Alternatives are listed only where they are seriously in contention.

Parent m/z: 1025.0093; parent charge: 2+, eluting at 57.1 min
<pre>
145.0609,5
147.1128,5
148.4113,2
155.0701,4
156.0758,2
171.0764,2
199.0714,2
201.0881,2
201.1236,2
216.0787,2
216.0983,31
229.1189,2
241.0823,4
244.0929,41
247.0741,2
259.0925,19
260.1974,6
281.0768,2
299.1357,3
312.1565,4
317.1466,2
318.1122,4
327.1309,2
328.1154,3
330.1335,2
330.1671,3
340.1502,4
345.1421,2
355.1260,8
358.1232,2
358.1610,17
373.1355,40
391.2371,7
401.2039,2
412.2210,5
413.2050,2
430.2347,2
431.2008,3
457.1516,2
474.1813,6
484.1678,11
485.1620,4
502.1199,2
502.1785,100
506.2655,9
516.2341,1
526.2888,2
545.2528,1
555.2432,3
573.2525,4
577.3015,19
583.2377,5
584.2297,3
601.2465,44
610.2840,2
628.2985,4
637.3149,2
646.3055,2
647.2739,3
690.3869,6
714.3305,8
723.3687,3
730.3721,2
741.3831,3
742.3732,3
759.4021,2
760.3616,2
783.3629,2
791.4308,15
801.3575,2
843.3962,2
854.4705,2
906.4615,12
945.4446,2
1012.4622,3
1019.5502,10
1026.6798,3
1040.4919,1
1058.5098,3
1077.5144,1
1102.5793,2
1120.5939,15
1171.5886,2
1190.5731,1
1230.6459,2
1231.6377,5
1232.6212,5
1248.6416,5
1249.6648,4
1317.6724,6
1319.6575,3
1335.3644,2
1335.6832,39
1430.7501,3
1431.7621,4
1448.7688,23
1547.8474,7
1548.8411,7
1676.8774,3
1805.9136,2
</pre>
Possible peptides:
  [Carbamidomethyl]-DAEEVISQTIDTIADMIK (70%)
  none of these (30%)
Measured neutral mass: 2048.004 Da
Labelled peaks:
* 145.06 = a1
* 147.11 = y1
* 201.09 = AE internal
* 201.12 = IS internal
* 216.10 = a2
* 229.12 = EV internal
* 241.08 = EE-H2O internal
* 244.09 = b2
* 247.07 = DM internal
* 259.09 = EE internal
* 260.20 = y2
* 299.14 = SQT-H2O internal
* 312.16 = TID-H2O internal
* 317.15 = SQT internal
* 318.11 = ADM internal
* 330.17 = TID internal
* 340.15 = EEV-H2O internal
* 345.14 = a3
* 355.13 = b3-H2O
* 358.16 = EEV internal
* 373.14 = b3
* 391.24 = y3
* 401.20 = DTIA internal
* 474.18 = a4
* 484.17 = b4-H2O
* 502.18 = b4
* 506.27 = y4
* 573.25 = a5
* 577.30 = y5
* 583.24 = b5-H2O
* 601.25 = b5
* 690.39 = y6
* 714.33 = b6
* 791.43 = y7
* 801.36 = b7
* 906.46 = y8
* 1012.46 = b9-H2O
* 1019.55 = y9
* 1102.58 = y10-H2O
* 1120.59 = y10
* 1230.65 = y11-H2O
* 1248.64 = y11
* 1317.67 = y12-H2O
* 1335.68 = y12
* 1430.75 = y13-H2O
* 1431.76 = y13-H2O iso1
* 1448.77 = y13
* 1547.85 = y14
* 1548.84 = y14 iso1
* 1676.88 = y15
* 1805.91 = y16

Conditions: organism=Sus scrofa domesticus. Porcine hearts decellularized and processed to ECM hydrogel; bottom-up proteomics digestion; LC-MS/MS on Q Exactive HF. The sample was digested using trypsin. Mass spectrometer: Q Exactive HF. Fragmentation method: HCD.